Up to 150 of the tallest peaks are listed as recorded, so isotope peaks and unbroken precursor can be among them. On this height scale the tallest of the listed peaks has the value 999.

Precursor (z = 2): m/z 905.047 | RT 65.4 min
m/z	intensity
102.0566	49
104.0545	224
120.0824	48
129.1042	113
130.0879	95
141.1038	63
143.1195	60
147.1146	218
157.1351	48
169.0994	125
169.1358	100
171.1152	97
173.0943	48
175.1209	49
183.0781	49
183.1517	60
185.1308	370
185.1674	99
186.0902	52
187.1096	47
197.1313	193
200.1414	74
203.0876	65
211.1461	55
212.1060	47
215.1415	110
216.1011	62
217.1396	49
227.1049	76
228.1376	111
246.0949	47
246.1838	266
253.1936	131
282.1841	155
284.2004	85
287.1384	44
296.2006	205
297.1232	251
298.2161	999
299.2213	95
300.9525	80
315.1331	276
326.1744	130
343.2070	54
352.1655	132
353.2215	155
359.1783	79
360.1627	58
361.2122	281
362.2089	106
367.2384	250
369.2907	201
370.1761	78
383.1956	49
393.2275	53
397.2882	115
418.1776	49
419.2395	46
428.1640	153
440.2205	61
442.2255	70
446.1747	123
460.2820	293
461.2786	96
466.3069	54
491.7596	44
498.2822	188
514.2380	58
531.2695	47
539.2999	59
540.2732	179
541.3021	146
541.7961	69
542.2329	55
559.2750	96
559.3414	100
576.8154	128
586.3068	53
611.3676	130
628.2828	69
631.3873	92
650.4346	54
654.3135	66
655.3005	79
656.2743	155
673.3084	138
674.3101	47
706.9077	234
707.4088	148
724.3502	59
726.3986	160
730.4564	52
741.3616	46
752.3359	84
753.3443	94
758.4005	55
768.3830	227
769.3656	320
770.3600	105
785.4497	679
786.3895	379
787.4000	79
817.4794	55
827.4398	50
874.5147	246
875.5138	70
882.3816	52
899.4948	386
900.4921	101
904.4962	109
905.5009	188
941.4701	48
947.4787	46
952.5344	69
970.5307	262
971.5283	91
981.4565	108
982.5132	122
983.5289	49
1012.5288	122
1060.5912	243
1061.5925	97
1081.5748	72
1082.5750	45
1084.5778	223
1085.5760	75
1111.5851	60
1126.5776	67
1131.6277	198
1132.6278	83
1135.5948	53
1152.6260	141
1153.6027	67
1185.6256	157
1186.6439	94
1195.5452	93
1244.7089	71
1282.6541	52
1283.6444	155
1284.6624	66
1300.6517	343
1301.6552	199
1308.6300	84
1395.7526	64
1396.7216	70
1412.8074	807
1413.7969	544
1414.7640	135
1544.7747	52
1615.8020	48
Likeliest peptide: LALVPALAWGSVGLVNTK
Probability correct: 99%
Calculated monoisotopic mass: 1808.0560 Da; Matched intensity: 27%; Backbone bonds with an ion: 13 of 17; Termini: one end was not made by the enzyme
Assigned peaks: 129.1042 = y1-H2O; 130.0879 = y1-NH3; 147.1146 = y1; 157.1351 = a2; 185.1308 = b2; 282.1841 = internal PAL; 284.2004 = internal ALV; 298.2161 = b3; 299.2213 = b3 isotope; 353.2215 = internal PALA; 362.2089 = y3; 369.2907 = a4; 397.2882 = b4; 461.2786 = y4; 631.3873 = y6; 706.9077 = y14++; 707.4088 = y14++ isotope; 730.4564 = y7; 817.4794 = y8; 874.5147 = y9; 875.5138 = y9 isotope; 1060.5912 = y10; 1061.5925 = y10 isotope; 1131.6277 = y11; 1132.6278 = y11 isotope; 1244.7089 = y12; 1412.8074 = y14

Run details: The sample: material: bacterial cells; medium: meat simulation medium; time: exponential growth phase. Proteins were digested with trypsin. The instrument in this experiment was Q Exactive HF-X; ions were fragmented by HCD.